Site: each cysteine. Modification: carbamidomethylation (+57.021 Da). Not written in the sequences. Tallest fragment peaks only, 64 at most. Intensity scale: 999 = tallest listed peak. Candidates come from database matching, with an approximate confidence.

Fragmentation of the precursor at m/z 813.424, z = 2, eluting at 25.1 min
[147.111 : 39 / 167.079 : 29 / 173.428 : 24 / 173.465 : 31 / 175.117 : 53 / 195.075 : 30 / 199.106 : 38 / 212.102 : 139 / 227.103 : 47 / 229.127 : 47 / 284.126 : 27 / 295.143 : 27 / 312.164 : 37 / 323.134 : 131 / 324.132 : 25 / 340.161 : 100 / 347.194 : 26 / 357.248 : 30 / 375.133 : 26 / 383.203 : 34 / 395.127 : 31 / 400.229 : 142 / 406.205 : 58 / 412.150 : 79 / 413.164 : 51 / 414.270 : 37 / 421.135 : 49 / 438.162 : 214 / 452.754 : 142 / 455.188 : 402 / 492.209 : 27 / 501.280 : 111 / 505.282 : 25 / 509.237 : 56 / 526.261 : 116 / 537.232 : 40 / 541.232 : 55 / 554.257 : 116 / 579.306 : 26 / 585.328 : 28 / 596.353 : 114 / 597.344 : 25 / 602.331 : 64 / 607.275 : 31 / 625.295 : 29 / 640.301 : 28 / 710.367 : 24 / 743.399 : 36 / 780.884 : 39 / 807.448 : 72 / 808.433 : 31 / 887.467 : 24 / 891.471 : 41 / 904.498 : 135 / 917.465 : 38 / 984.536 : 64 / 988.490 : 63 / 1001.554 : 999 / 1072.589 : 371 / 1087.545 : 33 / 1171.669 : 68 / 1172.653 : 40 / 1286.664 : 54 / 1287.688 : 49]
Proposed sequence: [+26.0157]-QGQDVAPPPNPVPQR
Estimated probability: 90%
Calculated mass: 1624.8322 Da
Explained intensity: 74%
From protein: Microtubule-associated protein RP/EB family member 3 (Mapre3, D3Z6G3)
Residues: 131-145
Residues whose order the peaks leave open: Q1-G2, P9-N10, P11-V12, P13-Q14
Fragment ions:
m/z 175.117: y(1)
m/z 195.075: b(2)-NH3
m/z 212.102: b(2)
m/z 312.164: a(3)
m/z 323.134: b(3)-NH3
m/z 340.161: b(3)
m/z 383.203: y(3)-NH3
m/z 400.229: y(3)
m/z 406.205: internal-PPPN
m/z 438.162: b(4)-NH3
m/z 452.754: y(8) 2+
m/z 455.188: b(4)
m/z 501.280: y(9) 2+
m/z 526.261: a(5)
m/z 537.232: b(5)-NH3
m/z 554.257: b(5)
m/z 596.353: y(5)
m/z 602.331: internal-PPPNPV
m/z 607.275: b(6)-H2O
m/z 625.295: b(6)
m/z 807.448: y(7)
m/z 887.467: y(8)-NH3
m/z 904.498: y(8)
m/z 984.536: y(9)-NH3
m/z 1001.554: y(9)
m/z 1072.589: y(10)
m/z 1171.669: y(11)

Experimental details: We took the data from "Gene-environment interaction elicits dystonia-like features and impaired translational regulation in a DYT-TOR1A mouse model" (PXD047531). Taxonomy: Mus musculus. Recorded for this sample: material: cerebral cortex; treatment: naive (no nerve injury); fraction: 5. The proteins had been digested by trypsin. Acquired on Orbitrap Fusion with HCD.